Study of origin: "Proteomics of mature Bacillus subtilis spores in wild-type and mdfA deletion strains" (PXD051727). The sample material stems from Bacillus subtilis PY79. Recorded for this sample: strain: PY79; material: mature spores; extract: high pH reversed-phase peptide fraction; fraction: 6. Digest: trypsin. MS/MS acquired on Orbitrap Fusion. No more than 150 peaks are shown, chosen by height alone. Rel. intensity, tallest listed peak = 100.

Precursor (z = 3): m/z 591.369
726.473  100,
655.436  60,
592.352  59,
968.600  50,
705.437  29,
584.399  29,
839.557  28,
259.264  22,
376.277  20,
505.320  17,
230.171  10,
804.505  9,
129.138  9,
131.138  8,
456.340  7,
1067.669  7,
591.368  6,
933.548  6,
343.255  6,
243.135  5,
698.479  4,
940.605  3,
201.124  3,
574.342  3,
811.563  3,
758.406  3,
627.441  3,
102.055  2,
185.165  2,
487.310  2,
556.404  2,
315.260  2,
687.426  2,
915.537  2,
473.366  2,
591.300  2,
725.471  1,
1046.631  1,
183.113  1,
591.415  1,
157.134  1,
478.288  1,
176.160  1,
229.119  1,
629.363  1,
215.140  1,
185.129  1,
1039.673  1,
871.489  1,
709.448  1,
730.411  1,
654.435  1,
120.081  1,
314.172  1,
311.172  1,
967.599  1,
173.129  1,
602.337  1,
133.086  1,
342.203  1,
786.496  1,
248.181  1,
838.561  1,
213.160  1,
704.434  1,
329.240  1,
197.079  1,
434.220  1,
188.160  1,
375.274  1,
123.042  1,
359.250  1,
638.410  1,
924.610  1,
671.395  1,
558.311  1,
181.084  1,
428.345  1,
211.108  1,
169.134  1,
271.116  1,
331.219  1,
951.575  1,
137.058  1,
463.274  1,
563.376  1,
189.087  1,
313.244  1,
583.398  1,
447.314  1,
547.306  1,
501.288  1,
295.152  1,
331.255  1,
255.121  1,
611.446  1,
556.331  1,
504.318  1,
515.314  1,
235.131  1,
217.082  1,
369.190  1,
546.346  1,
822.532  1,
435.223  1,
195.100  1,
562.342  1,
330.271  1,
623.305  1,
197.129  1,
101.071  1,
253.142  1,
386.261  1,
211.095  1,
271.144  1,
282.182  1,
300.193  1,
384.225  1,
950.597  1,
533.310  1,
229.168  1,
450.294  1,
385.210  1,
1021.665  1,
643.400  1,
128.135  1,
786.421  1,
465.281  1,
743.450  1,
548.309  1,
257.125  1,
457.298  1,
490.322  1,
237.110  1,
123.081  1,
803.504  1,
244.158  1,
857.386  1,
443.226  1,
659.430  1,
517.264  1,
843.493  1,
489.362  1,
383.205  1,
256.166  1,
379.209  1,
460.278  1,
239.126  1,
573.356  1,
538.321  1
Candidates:
- [TMT6plex]-ILQAAIEVISEK[TMT6plex], probability 0.99
PTMs: a TMT 6/10/11-plex tag on the N-terminus and a TMT 6/10/11-plex tag on K12 | Elemental formula: C75[13C]8H144N16[15N]2O23 | Bond coverage: 10 of 11 | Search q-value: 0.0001 | Source protein: Uncharacterized HTH-type transcriptional regulator YvdT (yvdT, O07001) | Species: Bacillus subtilis | Order not shown by the fragments: I9-S10
Peak annotations:
101.071 → Q immonium
102.055 → E immonium
128.135 → reporter ion
129.138 → reporter ion
131.138 → reporter ion
157.134 → int(AI-CO)
173.129 → int(IS-CO)
183.113 → int(IS-H2O)
185.129 → int(AI)
185.165 → int(VI-CO)
189.087 → int(SE-CO)
201.124 → int(IS)
211.108 → int(EV-H2O)
213.160 → int(VI)
215.140 → int(IE-CO)
217.082 → int(SE)
229.119 → int(EV)
230.171 → whole tag
243.135 → int(IE)
244.158 → y_2-H2O 2+
256.166 → int(AAI)
282.182 → int(VIS-H2O)
300.193 → int(VIS)
314.172 → int(AIE)
315.260 → a_1
342.203 → int(IEV)
343.255 → b_1
359.250 → y_1-NH3
376.277 → y_1
384.225 → int(LQAA)
385.210 → int(AAIE)
428.345 → a_2
456.340 → b_2
487.310 → y_2-H2O
505.320 → y_2
556.404 → a_3
574.342 → y_3-H2O
584.399 → b_3
591.368 → prec 3+
627.441 → a_4
638.410 → b_4-NH3
655.436 → b_4
687.426 → y_4-H2O
698.479 → a_5
705.437 → y_4
709.448 → b_5-NH3
726.473 → b_5
786.496 → y_5-H2O
804.505 → y_5
811.563 → a_6
822.532 → b_6-NH3
839.557 → b_6
915.537 → y_6-H2O
933.548 → y_6
940.605 → a_7
950.597 → b_7-H2O
951.575 → b_7-NH3
968.600 → b_7
1039.673 → a_8
1046.631 → y_7
1067.669 → b_8